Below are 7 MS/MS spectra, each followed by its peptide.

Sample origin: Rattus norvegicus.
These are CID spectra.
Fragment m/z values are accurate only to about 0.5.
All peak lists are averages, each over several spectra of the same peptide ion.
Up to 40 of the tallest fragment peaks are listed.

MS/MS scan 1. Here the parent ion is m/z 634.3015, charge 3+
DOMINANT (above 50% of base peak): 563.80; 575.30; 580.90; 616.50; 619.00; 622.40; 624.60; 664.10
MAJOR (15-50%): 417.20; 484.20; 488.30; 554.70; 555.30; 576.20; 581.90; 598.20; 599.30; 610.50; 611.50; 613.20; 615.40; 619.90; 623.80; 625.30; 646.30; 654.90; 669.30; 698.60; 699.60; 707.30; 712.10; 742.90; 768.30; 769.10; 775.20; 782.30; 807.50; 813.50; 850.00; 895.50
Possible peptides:
1. SDVWSFGVTM[Oxidation]WEIATR - good, 90%
Fragment ions:
y11++	664.10
y12++ +S	707.30
y14++ +VW	850.00
b4+	488.30
b5+ +S	575.30
b10++	563.80
b14++	813.50
b5+ isotope	576.20

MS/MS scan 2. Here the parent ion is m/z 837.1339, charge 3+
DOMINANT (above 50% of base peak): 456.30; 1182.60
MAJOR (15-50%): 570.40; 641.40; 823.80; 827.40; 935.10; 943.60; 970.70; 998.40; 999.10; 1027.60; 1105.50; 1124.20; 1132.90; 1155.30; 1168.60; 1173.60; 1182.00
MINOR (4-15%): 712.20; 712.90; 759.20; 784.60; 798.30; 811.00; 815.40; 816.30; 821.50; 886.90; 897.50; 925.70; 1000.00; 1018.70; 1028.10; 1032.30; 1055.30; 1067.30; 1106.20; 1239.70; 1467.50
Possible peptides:
1. SLVTLGNVISALADLSQDAANPLVK - firm, 99%
Fragment ions:
y4+	456.30
y5+ +N	570.40
y6+ +A	641.40
y7+ +A	712.20
y8+ +D	827.40
y20++	998.40
y21++ +L	1055.30
y22++ +T	1105.50
y23++ +V	1155.30
b8+	784.60
b9+ +I	897.50
b12+ +SAL	1168.60
b13+ +A	1239.70
b19++	935.10
b20++ +A	970.70
b23++ +NPL	1132.90
b24++ +V	1182.60
b21-H2O++	1018.70
b22-H2O++	1067.30
b21++ or a11+	1027.60

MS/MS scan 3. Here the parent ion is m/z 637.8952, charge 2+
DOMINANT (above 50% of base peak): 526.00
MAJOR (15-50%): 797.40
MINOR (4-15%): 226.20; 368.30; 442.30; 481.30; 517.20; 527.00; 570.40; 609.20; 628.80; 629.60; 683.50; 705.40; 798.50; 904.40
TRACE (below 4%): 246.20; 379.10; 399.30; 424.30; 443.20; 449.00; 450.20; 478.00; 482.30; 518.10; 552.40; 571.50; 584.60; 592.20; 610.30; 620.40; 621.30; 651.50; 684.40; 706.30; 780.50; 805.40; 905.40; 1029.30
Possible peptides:
1. Q[Gln->pyro-Glu]LPGVNIKPVVK - firm, 99%
Fragment ions:
y2+ +VK	246.20
y4+ +PV	442.30
y5+ +K	570.40
y6+ +I	683.50
y7+ +N	797.40
y8++ +V	449.00
y10++ +PG	526.00
b6+	592.20
b7+ +I	705.40
y4-H2O+	424.30
y5-H2O+	552.40
y7-NH3+	780.50
a5+	450.20
a8+	805.40
y4+ isotope	443.20
y5+ isotope	571.50
y6+ isotope	684.40
b7+ isotope	706.30
y7+ isotope	798.50

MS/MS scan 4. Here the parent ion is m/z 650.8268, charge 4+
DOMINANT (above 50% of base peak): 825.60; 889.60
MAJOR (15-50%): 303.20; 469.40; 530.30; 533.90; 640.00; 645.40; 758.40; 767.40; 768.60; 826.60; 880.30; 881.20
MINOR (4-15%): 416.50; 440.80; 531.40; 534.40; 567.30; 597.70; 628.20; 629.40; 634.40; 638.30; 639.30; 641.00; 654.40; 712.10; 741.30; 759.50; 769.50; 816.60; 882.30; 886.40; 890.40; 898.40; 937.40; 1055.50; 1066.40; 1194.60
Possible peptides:
1. QRPGQALEWIGAINPGSGGTGYNEK - good, 90%
Fragment ions:
y8+	825.60
b5+	567.30
b8++ +ALE	440.80
b12++	654.40
b15++ +INP	816.60
b9++ or y11++	533.90
b6+ or y13-H2O++	638.30
y8+ isotope	826.60

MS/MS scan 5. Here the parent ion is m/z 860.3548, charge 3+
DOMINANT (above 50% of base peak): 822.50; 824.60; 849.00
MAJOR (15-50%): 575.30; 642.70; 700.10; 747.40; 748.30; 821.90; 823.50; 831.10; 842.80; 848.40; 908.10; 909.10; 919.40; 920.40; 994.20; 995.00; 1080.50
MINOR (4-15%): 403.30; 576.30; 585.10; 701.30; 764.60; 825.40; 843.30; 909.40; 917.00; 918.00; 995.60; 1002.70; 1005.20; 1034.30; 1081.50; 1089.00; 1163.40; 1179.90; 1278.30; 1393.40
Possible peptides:
1. QALEEKEKDDDDEDGDGDGDGAAGK - good, 90%
Fragment ions:
y5+	403.30
y7+ +GD	575.30
y9+ +GD	747.40
y11+ +GD	919.40
y12+ +D	1034.30
y13+ +E	1163.40
y14+ +D	1278.30
y15+ +D	1393.40
y20++	1005.20
b14++	831.10
b16++ +GD	917.00
b20++	1089.00
b12-H2O++	700.10
b13-H2O++	764.60
b14-H2O++	821.90
b16-H2O++	908.10
b18-H2O++	994.20
y7+ isotope	576.30
y9+ isotope	748.30
y11+ isotope	920.40

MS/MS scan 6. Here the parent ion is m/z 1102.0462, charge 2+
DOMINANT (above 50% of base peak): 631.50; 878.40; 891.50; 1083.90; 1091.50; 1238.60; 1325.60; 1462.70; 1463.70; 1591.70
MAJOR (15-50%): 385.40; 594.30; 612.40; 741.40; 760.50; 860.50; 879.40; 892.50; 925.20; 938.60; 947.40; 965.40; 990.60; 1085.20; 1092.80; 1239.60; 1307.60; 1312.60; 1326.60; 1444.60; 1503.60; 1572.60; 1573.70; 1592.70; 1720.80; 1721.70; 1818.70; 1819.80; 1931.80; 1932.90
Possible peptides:
1. Q[Gln->pyro-Glu]SGVKEEHSFTVMEFVLPR - firm, 99%
Fragment ions:
y3+ +LPR	385.40
y5+ +FV	631.50
y6+ +E	760.50
y7+ +M	891.50
y8+ +V	990.60
y9+ +T	1091.50
y10+ +F	1238.60
y11+ +S	1325.60
y12+ +H	1462.70
y13+ +E	1591.70
y14+ +E	1720.80
y15++ +K	925.20
b6+	612.40
b7+ +E	741.40
b8+ +H	878.40
b9+ +S	965.40
b12+ +FTV	1312.60
b14+ +ME	1572.60
b16+ +FV	1818.70
b17+ +L	1931.80
y11-H2O+	1307.60
y12-H2O+	1444.60
b6-H2O+	594.30
b9-H2O+	947.40
b15++ or b8-H2O+	860.50
precursor-H2O++	1092.80
b8+ isotope	879.40
y7+ isotope	892.50
y10+ isotope	1239.60
y11+ isotope	1326.60
y12+ isotope	1463.70
b14+ isotope	1573.70
y13+ isotope	1592.70
y14+ isotope	1721.70
b16+ isotope	1819.80
b17+ isotope	1932.90

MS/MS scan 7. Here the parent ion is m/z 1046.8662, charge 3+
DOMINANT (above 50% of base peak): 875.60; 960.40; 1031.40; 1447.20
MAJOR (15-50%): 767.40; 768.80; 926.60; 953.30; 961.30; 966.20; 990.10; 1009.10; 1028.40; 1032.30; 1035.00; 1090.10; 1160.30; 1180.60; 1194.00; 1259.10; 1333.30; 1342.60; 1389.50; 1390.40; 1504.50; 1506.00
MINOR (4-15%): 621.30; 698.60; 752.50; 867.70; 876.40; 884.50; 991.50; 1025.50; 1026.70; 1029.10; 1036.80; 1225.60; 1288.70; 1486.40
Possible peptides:
1. Q[Gln->pyro-Glu]GASKPSKPTEEIQAVDTQEAPEIFLDVK - good, 90%
Fragment ions:
y5+	621.30
y8+ +PEI	960.40
y9+ +A	1031.40
y10+ +E	1160.30
y11+ +Q	1288.70
y13+ +DT	1504.50
y24++	1342.60
b8+	767.40
b15++	768.80
b17++ +VD	875.60
b19++ +TQ	990.10
b21++ +EA	1090.10
b25++	1333.30
b27++ +LD	1447.20
b23-H2O++	1194.00
y12+ or b26++	1389.50
y8+ isotope	961.30
y9+ isotope	1032.30